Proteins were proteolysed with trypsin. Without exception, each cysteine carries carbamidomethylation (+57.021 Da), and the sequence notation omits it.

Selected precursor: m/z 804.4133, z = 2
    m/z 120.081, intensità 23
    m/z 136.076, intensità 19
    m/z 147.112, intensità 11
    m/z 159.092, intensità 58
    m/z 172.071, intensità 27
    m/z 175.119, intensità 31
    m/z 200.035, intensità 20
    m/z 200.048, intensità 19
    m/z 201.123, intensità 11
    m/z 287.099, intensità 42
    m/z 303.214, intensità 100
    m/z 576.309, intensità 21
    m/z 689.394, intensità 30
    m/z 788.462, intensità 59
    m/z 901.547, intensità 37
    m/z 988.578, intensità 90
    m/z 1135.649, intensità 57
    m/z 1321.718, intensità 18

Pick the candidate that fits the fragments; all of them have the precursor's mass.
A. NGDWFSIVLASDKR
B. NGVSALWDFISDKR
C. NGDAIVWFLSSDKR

Best fit: A

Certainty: 0.99
What each peak is: y1+ 175.119; y2+ 303.214; y5+ 576.309; y6+ 689.394; y7+ 788.462; y8+ 901.547; y9+ 988.578; y10+ 1135.649; y11+ 1321.718; b2+ 172.071; b3+ 287.099; int SI 201.123; immonium F 120.081; immonium W 159.092